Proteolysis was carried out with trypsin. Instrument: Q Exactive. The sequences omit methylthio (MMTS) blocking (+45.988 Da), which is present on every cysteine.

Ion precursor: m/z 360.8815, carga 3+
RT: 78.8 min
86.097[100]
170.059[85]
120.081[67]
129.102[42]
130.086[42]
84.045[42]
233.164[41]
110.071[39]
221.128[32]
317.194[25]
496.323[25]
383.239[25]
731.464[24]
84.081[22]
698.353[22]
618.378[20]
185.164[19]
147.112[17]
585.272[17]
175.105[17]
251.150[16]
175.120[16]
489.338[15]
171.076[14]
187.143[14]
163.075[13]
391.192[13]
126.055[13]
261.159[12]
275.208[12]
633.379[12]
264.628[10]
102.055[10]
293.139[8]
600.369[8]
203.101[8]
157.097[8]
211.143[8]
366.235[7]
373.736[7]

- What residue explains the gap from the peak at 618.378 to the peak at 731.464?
  With a residue mass of 113.084, leucine or isoleucine (L/I) matches the gap of 113.086.

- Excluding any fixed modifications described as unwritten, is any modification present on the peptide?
  Nope.

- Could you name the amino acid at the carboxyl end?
  Lysine (K).

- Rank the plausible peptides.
  TTFLETLKK 99%

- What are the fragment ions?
  immonium E-H2O at 84.045 | immonium K-NH3 at 84.081 | immonium L/I at 86.097 | immonium E at 102.055 | immonium F at 120.081 | y1-H2O at 129.102 | y1-NH3 at 130.086 | y1 at 147.112 | a2 at 175.105 | b2 at 203.101 | y2 at 275.208 | y6++ at 366.235 | y4 at 489.338 | y5-H2O at 600.369 | y5 at 618.378 | y6 at 731.464